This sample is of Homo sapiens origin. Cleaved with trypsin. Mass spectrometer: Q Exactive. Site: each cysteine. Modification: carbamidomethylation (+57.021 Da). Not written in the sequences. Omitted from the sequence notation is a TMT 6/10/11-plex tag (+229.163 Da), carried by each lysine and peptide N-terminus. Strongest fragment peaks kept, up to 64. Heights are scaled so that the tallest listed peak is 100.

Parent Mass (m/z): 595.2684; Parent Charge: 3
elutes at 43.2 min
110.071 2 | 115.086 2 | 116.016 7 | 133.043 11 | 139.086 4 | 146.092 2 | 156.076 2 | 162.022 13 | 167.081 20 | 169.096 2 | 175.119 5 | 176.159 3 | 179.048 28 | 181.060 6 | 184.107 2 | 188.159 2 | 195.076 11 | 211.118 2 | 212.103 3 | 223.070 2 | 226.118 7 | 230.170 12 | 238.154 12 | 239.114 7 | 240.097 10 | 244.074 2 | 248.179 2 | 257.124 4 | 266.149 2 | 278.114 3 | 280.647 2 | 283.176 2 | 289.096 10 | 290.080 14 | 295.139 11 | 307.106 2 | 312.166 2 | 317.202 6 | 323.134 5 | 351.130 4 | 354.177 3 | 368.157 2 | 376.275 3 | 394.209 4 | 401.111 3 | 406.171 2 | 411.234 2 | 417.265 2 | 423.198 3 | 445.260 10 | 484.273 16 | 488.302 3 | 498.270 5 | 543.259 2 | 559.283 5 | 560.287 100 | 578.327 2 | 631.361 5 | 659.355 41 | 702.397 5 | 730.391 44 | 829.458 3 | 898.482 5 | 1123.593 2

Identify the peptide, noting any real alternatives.
#1 SQDVAVS[+79.9663]PQQQQC [0.99]

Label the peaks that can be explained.
mz,ion
133.043,Imm-C(cam)
179.048,y1
226.118,internal PQ
230.170,whole tag
257.124,internal QQ
289.096,y2-H2O
290.080,y2-NH3
307.106,y2
317.202,b1
354.177,internal PQQ
417.265,a2
445.260,b2
543.259,b3-NH3
560.287,b3
631.361,a4
659.355,b4
702.397,a5
730.391,b5
829.458,b6
898.482,b7-H3PO4
1123.593,b9-H3PO4

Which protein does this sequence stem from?
Enhancer of mRNA-decapping protein 3 (EDC3, Q96F86), residues 125 to 137.

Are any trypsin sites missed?
None.

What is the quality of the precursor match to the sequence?
The mass error is +1.3 ppm, as the calculated m/z is 595.2676.

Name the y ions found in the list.
y1 and y2.